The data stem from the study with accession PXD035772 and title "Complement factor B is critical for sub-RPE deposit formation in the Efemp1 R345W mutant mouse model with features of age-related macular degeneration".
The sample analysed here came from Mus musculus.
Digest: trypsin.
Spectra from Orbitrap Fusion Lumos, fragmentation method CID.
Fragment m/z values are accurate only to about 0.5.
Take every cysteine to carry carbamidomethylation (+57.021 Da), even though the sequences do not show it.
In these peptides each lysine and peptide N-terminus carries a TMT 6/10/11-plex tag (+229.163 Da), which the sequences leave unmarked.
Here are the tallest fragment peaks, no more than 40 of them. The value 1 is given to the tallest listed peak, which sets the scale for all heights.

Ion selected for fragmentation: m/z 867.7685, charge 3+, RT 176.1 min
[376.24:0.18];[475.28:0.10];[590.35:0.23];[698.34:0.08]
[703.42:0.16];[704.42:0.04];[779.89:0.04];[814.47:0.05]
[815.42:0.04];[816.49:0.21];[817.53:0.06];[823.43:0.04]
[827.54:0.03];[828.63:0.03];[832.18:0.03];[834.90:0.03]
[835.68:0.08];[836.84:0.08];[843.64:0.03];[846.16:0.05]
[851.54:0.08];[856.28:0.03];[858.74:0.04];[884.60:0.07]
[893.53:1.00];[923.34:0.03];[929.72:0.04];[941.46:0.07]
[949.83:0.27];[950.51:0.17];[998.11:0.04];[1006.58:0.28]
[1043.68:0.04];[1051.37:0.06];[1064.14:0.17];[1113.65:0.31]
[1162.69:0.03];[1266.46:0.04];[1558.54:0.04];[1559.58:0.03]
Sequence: CEM[+15.9949]EQQSQEYNILLDVK
Estimated confidence: 0.99
Lower-ranked matches: n/a
Mods: oxidation on M3 | Measured neutral mass: 2600.284 Da
Interpreted peaks: 376.24 (y_1), 475.28 (y_2), 590.35 (y_3), 698.34 (b_9++), 703.42 (y_4), 704.42 (y_4 isotope), 779.89 (b_10++), 816.49 (y_5), 817.53 (y_5 isotope), 836.84 (b_11++), 893.53 (b_12++), 923.34 (b_5), 929.72 (y_6), 949.83 (b_13++), 1006.58 (b_14++), 1043.68 (y_7), 1051.37 (b_6), 1064.14 (b_15++), 1113.65 (b_16++), 1266.46 (b_8), 1558.54 (b_10), 1559.58 (b_10 isotope)